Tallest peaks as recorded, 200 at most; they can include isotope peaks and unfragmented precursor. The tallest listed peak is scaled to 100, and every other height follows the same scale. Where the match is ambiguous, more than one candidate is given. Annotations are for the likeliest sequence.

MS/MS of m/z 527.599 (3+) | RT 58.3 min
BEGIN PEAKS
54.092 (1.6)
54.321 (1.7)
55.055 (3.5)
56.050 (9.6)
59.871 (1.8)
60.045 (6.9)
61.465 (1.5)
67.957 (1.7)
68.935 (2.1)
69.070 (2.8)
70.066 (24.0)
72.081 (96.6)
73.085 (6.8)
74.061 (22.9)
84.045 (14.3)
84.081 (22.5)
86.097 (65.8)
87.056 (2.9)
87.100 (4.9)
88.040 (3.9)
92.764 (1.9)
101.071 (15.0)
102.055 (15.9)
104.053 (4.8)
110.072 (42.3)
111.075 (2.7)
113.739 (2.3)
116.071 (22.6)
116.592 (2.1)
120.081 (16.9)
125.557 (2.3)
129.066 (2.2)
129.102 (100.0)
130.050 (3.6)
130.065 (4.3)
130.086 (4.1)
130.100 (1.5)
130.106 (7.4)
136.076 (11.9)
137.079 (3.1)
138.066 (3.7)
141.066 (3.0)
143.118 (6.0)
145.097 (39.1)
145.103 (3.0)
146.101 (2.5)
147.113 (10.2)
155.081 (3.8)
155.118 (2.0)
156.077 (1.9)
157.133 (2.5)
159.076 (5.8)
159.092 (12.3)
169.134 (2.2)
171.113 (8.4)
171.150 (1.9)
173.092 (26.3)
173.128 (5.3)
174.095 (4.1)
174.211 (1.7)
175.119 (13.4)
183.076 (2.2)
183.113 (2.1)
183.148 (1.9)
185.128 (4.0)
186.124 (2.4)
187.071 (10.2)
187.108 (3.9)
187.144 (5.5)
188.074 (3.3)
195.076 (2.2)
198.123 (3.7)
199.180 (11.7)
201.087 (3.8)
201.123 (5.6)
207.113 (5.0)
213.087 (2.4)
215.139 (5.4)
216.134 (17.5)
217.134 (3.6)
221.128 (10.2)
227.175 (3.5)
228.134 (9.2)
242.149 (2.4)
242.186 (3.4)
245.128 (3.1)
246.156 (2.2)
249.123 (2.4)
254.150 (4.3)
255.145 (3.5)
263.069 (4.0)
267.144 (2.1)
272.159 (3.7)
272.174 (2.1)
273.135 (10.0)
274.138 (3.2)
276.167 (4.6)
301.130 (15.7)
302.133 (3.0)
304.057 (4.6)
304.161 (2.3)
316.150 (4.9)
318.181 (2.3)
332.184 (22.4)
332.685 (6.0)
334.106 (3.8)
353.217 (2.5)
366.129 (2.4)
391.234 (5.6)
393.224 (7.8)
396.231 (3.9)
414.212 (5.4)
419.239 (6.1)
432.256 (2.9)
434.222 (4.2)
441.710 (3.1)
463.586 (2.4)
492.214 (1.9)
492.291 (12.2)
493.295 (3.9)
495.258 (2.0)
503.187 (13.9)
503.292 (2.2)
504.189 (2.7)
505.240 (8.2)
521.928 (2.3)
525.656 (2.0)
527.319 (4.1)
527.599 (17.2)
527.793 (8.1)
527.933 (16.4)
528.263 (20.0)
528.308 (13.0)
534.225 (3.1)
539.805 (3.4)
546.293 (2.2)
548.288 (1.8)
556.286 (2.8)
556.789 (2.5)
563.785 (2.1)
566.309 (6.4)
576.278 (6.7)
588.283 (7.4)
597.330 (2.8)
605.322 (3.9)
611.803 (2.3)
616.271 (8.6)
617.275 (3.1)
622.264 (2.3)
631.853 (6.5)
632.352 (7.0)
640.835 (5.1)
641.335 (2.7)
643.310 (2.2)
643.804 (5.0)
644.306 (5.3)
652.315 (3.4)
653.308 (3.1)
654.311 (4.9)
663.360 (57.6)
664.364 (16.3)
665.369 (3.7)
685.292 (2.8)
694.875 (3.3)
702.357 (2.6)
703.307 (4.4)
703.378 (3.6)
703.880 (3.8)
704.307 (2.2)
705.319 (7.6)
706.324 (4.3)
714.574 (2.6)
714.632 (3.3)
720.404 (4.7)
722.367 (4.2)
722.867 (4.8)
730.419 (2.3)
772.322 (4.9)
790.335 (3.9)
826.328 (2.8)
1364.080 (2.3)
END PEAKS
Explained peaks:
175.119 y1
272.174 y2
419.239 y3
566.309 y4
663.360 y5
332.184 y5++
396.231 y6++
539.805 y9++
640.835 y11++
722.367 y12++
301.130 b2
503.187 b4
616.271 b5
703.307 b6
790.335 b7
255.145 y2-NH3
685.292 b6-H2O
772.322 b7-H2O
273.135 a2
521.928 parent-NH3+++
527.599 parent+++
316.150 internal SDL
366.129 internal YSD
60.045 imm. S
70.066 imm. P
84.081 imm. K-NH3
86.097 imm. L/I
88.040 imm. D
110.072 imm. H
120.081 imm. F
136.076 imm. Y
87.100 imm. L/I M+1
111.075 imm. H M+1
137.079 imm. Y M+1
274.138 a2 M+1
302.133 b2 M+1
332.685 y5++ M+1
504.189 b4 M+1
527.933 parent+++ M+1
528.263 parent+++ M+2
617.275 b5 M+1
641.335 y11++ M+1
664.364 y5 M+1
665.369 y5 M+2
704.307 b6 M+1
722.867 y12++ M+1
Best hit: HYSDLSSKPFFPR
Match confidence: very strong
Mods: none
Elemental formula: C74H105N19O20
Calculated monoisotopic mass: 1579.7783 Da
Matched intensity: 37%
Cleavages seen: 11 of 12
Species: Cryptococcus neoformans

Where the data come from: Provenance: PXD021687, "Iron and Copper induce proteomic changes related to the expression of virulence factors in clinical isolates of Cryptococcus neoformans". Species of origin: Cryptococcus neoformans VNI. Conditions of this sample: strain: clinical isolate 2807 (VNI); material: cytoplasmic protein extract of yeast cells; medium: minimal medium. Proteins were digested with trypsin. The experiment used Q Exactive HF as its mass spectrometer.